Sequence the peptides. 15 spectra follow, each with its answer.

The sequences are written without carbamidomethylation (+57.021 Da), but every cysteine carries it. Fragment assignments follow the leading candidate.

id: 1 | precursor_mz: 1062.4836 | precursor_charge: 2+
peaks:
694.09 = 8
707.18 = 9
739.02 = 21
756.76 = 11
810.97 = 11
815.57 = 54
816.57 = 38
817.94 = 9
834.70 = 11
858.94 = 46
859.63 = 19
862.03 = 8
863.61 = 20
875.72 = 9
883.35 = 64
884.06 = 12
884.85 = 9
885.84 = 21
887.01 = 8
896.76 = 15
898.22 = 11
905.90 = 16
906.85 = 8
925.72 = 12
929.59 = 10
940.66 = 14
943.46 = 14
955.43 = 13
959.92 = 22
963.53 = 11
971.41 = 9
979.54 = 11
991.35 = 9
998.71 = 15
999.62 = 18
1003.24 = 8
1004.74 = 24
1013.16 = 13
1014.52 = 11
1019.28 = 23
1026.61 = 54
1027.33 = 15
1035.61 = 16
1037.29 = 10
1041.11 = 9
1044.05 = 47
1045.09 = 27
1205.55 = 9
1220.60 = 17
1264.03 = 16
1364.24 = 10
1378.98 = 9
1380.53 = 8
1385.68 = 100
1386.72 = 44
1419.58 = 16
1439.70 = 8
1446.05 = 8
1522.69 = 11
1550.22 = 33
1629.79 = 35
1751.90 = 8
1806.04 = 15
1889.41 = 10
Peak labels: y8 863.61, y9 1026.61, y12 1385.68, y14 1629.79, y14^2 815.57, y16^2 925.72, b8 999.62, a8 971.41, y12+i 1386.72
Ranked matches: {"[Gln->pyro-Glu]-QYGYPFPYVYDESQSVAK": 0.90}
Modifications: cyclisation to pyroglutamate on the N-terminus; Molecular formula: C101H134N20O31; Calculated mass: 2122.9524 Da

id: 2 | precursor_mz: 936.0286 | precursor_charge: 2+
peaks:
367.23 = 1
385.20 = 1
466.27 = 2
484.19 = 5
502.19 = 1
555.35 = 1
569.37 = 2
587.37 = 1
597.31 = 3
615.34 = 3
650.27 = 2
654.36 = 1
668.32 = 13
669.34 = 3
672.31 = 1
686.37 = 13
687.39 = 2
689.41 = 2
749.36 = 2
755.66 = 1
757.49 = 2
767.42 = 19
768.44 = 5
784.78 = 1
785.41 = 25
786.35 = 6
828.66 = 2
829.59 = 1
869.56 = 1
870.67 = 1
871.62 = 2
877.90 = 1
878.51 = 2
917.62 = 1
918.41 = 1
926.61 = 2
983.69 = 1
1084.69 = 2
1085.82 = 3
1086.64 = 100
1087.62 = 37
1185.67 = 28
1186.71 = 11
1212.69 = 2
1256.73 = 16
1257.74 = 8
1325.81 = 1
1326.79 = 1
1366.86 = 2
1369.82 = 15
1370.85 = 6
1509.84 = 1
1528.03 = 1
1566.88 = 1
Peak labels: y7 689.41, y11 1086.64, y12 1185.67, y13 1256.73, y14 1369.82, b6 615.34, b7 686.37, b8 785.41, b16 1566.88, b5-H2O 484.19, b6-H2O 597.31, b7-H2O 668.32, b8-H2O 767.42, b7+i 687.39, b8+i 786.35, y11+i 1087.62, y12+i 1186.71, y13+i 1257.74, y14+i 1370.85
Ranked matches: {"SDVTVLAVPNSVLASIASK": 0.90}
Modifications: none; Molecular formula: C82H143N21O28; Calculated mass: 1870.0411 Da

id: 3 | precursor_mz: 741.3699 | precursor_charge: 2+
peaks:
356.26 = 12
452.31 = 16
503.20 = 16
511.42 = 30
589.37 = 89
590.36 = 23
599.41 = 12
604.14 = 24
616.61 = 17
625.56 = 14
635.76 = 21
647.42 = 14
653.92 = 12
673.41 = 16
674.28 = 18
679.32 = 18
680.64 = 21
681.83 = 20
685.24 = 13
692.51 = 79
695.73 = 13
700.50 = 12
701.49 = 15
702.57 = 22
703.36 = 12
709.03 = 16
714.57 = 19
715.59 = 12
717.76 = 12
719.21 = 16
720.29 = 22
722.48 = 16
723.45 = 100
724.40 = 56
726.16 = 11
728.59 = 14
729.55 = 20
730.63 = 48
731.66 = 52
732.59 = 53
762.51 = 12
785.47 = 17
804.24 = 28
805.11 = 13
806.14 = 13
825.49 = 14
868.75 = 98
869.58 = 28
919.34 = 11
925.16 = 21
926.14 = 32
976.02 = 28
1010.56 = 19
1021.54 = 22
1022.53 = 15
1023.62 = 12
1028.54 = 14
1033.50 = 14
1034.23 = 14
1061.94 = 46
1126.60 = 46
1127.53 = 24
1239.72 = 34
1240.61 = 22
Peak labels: y4 452.31, y5 599.41, y7 825.49, y10 1126.60, y11 1239.72, b3 356.26, precursor-H2O^2 732.59, y10+i 1127.53, y11+i 1240.61
Ranked matches: {"NQLGEDLLFMSSK": 0.90}
Modifications: none; Molecular formula: C64H104N16O22S; Calculated mass: 1480.7232 Da

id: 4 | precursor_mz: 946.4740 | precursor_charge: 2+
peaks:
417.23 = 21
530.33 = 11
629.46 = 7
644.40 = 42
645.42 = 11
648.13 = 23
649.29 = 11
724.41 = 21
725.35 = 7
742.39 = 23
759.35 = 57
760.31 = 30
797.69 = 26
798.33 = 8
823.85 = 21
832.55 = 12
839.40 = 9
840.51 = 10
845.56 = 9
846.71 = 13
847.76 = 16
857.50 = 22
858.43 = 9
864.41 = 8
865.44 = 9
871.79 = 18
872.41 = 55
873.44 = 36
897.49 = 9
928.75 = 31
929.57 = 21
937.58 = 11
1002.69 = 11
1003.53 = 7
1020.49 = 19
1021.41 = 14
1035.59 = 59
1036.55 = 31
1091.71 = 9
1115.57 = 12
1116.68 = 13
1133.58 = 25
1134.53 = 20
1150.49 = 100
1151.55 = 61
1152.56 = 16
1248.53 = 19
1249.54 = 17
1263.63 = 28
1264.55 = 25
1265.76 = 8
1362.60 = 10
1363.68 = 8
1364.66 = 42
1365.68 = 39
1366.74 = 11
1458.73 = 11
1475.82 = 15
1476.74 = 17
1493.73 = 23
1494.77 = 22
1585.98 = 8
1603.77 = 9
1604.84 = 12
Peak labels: y3 417.23, y4 530.33, y5 644.40, y6 759.35, y7 872.41, y8 1035.59, y9 1150.49, y10 1263.63, y11 1364.66, y12 1493.73, y14^2 832.55, b6 629.46, b7 742.39, b8 857.50, b9 1020.49, b10 1133.58, b11 1248.53, b12 1362.60, b13 1475.82, b14 1603.77, y12-NH3 1476.74, b7-H2O 724.41, b8-H2O 839.40, b10-H2O 1115.57, b13-NH3 1458.73, precursor-H2O^2 937.58, y5+i 645.42, y6+i 760.31, b8+i 858.43, y7+i 873.44, b9+i 1021.41, y8+i 1036.55, b10+i 1134.53, y9+i 1151.55, b11+i 1249.54, y10+i 1264.55, b12+i 1363.68, y11+i 1365.68, y12+i 1494.77
Ranked matches: {"VEGLETLDYLDNLQNR": 0.99}
Modifications: none; Molecular formula: C81H130N22O30; Calculated mass: 1890.9323 Da

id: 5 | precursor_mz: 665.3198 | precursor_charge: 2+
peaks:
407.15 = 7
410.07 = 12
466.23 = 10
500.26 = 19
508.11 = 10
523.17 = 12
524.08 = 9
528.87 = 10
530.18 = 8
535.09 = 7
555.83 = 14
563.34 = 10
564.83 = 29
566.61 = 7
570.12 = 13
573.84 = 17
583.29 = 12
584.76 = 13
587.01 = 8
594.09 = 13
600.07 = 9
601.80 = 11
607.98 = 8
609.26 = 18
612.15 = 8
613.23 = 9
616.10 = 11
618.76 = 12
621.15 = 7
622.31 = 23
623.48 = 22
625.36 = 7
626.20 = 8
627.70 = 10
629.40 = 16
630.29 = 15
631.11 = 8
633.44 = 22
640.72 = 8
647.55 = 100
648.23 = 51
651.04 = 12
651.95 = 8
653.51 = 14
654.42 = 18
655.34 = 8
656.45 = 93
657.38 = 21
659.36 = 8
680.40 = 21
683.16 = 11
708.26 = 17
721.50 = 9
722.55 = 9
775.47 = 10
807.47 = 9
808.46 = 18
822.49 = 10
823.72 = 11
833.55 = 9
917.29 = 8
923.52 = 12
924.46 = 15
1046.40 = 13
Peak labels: y4 466.23, y5 523.17, y6 622.31, y7 721.50, y8 822.49, y9 923.52, y12^2 607.98, b4 407.15, b5 508.11, b6 609.26, b7 708.26, b8 807.47, precursor-H2O^2 656.45
Ranked matches: {"DSGFTTVVGDGFK": 0.99}
Modifications: none; Molecular formula: C59H88N14O21; Calculated mass: 1328.6248 Da

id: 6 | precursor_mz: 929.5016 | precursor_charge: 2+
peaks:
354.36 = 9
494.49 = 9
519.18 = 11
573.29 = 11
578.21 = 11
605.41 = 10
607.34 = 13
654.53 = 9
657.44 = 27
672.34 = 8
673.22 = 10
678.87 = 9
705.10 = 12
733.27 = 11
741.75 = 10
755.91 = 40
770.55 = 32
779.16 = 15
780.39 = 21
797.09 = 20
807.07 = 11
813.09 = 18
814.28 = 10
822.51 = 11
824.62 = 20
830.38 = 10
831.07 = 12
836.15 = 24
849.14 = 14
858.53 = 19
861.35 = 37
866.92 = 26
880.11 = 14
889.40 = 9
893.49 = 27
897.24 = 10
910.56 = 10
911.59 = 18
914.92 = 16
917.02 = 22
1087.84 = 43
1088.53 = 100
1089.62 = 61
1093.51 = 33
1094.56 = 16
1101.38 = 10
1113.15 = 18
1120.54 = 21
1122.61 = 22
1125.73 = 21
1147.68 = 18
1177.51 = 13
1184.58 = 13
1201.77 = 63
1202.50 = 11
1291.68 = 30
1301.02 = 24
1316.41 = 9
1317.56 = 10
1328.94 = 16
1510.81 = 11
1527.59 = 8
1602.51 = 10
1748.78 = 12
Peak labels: y10 1088.53, y11 1201.77, y14 1510.81, y14^2 755.91, b6 657.44, b7 770.55, b10 1093.51, y11-NH3 1184.58, y10+i 1089.62, b10+i 1094.56
Ranked matches: {"YALPLVIPPESTETATR": 0.90}
Modifications: none; Molecular formula: C84H136N20O27; Calculated mass: 1856.9884 Da

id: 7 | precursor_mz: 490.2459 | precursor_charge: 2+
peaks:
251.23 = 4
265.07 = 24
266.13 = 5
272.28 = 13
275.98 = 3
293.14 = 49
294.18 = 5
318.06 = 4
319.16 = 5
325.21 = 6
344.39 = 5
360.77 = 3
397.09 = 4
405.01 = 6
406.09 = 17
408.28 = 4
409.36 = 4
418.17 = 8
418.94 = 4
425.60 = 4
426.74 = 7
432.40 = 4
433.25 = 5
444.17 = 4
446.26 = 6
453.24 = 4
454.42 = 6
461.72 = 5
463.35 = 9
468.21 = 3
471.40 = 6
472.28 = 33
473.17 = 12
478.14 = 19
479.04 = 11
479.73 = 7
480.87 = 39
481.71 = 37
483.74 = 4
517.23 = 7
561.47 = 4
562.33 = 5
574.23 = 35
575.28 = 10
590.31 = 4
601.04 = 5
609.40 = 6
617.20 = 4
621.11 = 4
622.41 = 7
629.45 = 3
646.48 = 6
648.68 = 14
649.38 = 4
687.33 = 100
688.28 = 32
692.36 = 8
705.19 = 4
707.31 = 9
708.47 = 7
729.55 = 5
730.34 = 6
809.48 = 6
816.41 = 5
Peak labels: y4 517.23, y5 574.23, y6 687.33, y7 816.41, b2 293.14, b3 406.09, b4 463.35, b6 692.36, a2 265.07, precursor-H2O^2 480.87, y5+i 575.28, y6+i 688.28
Ranked matches: {"YEIGDNLR": 0.98}
Modifications: none; Molecular formula: C42H66N12O15; Calculated mass: 978.4771 Da

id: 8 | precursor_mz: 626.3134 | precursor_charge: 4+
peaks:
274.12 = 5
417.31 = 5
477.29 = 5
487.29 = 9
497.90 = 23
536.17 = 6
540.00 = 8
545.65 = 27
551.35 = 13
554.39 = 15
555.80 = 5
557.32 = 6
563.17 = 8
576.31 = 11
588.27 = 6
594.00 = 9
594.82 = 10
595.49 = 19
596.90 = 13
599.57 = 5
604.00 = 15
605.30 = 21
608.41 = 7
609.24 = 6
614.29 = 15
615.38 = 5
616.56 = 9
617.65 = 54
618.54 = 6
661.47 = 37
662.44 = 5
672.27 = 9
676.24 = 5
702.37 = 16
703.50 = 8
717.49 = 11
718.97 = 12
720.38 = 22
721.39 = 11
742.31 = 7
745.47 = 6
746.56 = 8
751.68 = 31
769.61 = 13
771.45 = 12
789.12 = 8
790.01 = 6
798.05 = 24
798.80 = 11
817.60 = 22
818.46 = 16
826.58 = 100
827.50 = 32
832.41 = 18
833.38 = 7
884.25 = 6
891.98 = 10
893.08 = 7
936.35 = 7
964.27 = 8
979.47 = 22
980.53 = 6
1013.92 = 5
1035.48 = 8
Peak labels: y9^2 487.29, y10^2 555.80, y12^2 661.47, y13^2 718.97, y14^2 769.61, y15^2 798.05, y16^2 826.58, y17^2 891.98, y19^2 964.27, y22^3 751.68, b4 477.29, b5 576.31, b7 720.38, b7-H2O 702.37, b7-H2O+i 703.50, b7+i 721.39
Ranked matches: {"HIILVGSMGGTDPNHHLNSFGNGK": 0.99}
Modifications: none; Molecular formula: C108H168N34O33S; Calculated mass: 2501.2234 Da

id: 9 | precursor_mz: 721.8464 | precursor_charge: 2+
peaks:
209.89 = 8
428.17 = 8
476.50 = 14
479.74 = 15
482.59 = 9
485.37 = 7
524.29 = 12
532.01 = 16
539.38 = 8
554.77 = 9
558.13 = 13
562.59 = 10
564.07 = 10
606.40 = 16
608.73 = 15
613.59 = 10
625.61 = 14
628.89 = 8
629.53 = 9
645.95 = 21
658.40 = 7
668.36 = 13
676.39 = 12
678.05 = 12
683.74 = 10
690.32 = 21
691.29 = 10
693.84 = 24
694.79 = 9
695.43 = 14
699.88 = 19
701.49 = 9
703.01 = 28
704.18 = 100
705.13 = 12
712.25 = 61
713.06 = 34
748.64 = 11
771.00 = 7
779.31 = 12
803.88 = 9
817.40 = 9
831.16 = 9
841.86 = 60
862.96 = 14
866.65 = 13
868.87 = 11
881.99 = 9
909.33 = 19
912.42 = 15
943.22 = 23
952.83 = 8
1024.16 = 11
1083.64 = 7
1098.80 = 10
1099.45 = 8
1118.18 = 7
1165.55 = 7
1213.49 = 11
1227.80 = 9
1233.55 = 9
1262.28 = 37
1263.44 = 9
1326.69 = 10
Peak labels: y4 524.29, y8^2 485.37, y10 1227.80, b6 676.39, b6-H2O 658.40
Ranked matches: {"SKEEAMQDYITK": 0.90}
Modifications: none; Molecular formula: C61H99N15O23S; Calculated mass: 1441.6759 Da

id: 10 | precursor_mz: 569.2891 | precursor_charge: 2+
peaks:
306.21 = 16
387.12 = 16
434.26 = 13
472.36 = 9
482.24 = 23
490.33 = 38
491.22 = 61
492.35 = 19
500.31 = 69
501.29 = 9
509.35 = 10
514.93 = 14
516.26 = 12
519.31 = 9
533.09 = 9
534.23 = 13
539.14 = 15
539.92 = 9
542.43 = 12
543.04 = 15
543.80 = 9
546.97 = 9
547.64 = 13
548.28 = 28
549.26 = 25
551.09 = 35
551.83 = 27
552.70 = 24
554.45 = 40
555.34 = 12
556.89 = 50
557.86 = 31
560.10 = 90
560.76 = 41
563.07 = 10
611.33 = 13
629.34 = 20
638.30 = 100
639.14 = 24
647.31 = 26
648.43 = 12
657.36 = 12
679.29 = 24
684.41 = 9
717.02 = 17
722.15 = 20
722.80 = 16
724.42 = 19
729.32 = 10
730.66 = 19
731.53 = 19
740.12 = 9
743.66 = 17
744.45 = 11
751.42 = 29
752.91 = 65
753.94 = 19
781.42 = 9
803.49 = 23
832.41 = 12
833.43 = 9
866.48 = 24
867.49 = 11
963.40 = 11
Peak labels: y2 306.21, y3 434.26, y4 491.22, y5 638.30, y6 751.42, y7 866.48, y8^2 490.33, b4 387.12, b5 500.31, b6 647.31, b8 832.41, b9 963.40, b5-H2O 482.24, b6-H2O 629.34, precursor-H2O^2 560.10, y4+i 492.35, b5+i 501.29, y5+i 639.14, b6+i 648.43, y7+i 867.49
Ranked matches: {"GTIDIFGQMR": 0.99}
Modifications: none; Molecular formula: C49H80N14O15S; Calculated mass: 1136.5648 Da

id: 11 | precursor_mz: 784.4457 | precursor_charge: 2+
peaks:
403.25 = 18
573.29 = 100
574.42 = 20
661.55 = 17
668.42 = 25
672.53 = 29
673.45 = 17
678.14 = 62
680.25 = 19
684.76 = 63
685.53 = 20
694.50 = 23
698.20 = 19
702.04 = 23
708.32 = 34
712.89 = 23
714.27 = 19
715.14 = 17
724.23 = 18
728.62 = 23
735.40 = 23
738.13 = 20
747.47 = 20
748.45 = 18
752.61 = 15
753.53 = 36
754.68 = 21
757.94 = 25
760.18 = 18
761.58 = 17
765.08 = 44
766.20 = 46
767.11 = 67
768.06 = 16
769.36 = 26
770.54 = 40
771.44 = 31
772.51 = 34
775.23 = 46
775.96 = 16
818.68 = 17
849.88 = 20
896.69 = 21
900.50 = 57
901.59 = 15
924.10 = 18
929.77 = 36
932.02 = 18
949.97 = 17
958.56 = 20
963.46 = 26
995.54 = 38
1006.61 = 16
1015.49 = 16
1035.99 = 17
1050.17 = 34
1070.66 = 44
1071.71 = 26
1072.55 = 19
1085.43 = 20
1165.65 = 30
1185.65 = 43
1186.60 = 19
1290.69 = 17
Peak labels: y3 403.25, y5 573.29, y6 672.53, y8 900.50, y10 1070.66, y11 1185.65, b7 668.42, b10 995.54, b12 1165.65, precursor-H2O^2 775.23, y5+i 574.42, y6+i 673.45, y8+i 901.59, y10+i 1071.71, y11+i 1186.60
Ranked matches: {"VLGIDGIDLVGINNR": 0.99}
Modifications: none; Molecular formula: C68H118N20O22; Calculated mass: 1566.8730 Da

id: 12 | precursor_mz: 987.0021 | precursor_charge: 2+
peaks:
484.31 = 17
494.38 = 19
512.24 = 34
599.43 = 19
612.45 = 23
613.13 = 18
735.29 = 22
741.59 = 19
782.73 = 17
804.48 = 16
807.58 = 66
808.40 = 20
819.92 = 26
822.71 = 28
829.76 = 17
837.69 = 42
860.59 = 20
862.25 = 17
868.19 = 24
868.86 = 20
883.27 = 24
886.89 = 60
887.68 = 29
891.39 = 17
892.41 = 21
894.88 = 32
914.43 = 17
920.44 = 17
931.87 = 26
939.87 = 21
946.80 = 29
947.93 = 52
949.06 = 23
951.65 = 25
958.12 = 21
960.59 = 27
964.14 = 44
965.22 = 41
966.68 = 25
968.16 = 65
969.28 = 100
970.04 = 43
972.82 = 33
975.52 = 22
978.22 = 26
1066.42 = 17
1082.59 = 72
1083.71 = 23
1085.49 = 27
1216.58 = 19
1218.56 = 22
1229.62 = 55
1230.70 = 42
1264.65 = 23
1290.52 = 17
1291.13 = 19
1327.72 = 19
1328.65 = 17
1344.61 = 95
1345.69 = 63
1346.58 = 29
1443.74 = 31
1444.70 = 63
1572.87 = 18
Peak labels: y4 484.31, y6 612.45, y7 741.59, y10 1082.59, y11 1229.62, y12 1344.61, y13 1443.74, y15^2 822.71, y16^2 886.89, b8 891.39, y12-NH3 1327.72, b5-H2O 512.24, b15-H2O 1572.87, precursor-H2O^2 978.22, y10+i 1083.71, y11+i 1230.70, y12-NH3+i 1328.65, y12+i 1345.69
Ranked matches: {"TVESLVDFVNQEAGTHVK": 0.99}
Modifications: none; Molecular formula: C86H137N23O30; Calculated mass: 1971.9902 Da

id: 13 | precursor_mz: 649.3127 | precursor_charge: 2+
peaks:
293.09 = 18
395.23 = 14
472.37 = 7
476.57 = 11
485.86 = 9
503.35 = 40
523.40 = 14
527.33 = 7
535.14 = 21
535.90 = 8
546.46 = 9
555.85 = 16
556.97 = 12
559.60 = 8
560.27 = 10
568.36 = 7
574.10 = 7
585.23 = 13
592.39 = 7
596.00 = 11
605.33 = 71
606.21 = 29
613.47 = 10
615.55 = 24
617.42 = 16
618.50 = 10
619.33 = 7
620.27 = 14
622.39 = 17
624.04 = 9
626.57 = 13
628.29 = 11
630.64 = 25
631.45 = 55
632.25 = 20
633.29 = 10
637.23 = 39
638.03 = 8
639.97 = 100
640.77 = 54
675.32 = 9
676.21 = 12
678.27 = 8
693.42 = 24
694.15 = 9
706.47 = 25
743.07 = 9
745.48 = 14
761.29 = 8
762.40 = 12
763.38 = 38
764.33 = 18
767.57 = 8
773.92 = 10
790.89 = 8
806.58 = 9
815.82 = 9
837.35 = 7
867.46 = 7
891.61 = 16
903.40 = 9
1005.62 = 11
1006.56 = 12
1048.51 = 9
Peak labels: y3 395.23, y5 605.33, y6 706.47, y7 763.38, y8 891.61, y9 1005.62, y9^2 503.35, b2 293.09, b4 535.14, b5 592.39, b6 693.42, b8 903.40, b5-H2O 574.10, b6-H2O 675.32, b6-NH3 676.21, b9-H2O 1048.51, precursor-H2O^2 639.97, y5+i 606.21, y7+i 764.33
Ranked matches: {"YENQGTPLYGR": 0.99}
Modifications: none; Molecular formula: C57H84N16O19; Calculated mass: 1296.6099 Da

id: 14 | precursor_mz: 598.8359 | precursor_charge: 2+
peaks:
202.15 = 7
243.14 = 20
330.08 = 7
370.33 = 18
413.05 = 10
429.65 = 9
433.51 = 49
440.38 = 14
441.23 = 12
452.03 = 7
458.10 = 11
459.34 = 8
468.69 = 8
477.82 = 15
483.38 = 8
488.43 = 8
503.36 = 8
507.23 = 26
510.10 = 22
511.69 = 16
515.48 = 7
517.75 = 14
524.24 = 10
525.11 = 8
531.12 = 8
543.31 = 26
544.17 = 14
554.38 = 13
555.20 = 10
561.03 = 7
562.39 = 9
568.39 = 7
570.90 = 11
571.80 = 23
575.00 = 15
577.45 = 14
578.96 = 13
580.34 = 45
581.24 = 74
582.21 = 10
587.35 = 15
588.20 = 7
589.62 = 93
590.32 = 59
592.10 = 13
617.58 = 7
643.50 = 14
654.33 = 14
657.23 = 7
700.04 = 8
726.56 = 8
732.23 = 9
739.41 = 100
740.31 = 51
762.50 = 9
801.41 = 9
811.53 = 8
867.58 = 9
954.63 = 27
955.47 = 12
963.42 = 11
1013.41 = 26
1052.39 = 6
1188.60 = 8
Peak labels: y5 543.31, y7 739.41, y7^2 370.33, y8 867.58, y9 954.63, y9^2 477.82, b2 243.14, b3 330.08, b4 458.10, b6 654.33, precursor-H2O^2 589.62, y7+i 740.31, y9+i 955.47
Ranked matches: {"LESQPVPLASR": 0.99}
Modifications: none; Molecular formula: C52H89N15O17; Calculated mass: 1195.6561 Da

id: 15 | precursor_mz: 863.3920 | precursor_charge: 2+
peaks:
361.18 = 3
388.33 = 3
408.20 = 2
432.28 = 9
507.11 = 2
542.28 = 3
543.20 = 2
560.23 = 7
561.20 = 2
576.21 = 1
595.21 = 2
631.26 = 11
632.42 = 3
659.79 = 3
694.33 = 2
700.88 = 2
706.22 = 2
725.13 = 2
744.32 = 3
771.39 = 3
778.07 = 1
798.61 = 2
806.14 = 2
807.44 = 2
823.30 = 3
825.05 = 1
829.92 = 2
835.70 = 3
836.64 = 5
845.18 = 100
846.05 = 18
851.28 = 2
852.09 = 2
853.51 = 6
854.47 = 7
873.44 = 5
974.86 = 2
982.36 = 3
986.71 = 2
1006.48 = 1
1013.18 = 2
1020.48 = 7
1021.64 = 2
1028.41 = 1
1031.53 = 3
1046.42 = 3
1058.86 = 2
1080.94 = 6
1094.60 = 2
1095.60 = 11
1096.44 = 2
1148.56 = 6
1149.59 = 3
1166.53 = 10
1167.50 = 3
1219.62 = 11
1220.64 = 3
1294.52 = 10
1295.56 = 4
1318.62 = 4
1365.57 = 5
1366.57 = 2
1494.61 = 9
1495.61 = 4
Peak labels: y3 361.18, y4 432.28, y6 631.26, y7 744.32, y8 873.44, y9 1020.48, y11 1219.62, y12 1318.62, y12^2 659.79, b4 507.11, b6 706.22, b8 982.36, b9 1095.60, b10 1166.53, b11 1294.52, b12 1365.57, b13 1494.61, y5-H2O 542.28, precursor-H2O^2 854.47, y6+i 632.42, y9+i 1021.64, b9+i 1096.44, b10+i 1167.50, y11+i 1220.64, b11+i 1295.56, b12+i 1366.57, b13+i 1495.61
Ranked matches: {"DYEVAQM[Oxidation]ELAQAEGR": 0.99}
Modifications: oxidation on M7; Molecular formula: C71H112N20O28S; Calculated mass: 1724.7676 Da

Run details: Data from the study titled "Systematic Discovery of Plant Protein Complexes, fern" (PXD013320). The specimen is from Ceratopteris richardii. Protease for the digest: trypsin. Tandem mass spectra were obtained on Orbitrap Fusion. MS2 resolution: low (0.5 m/z tolerance).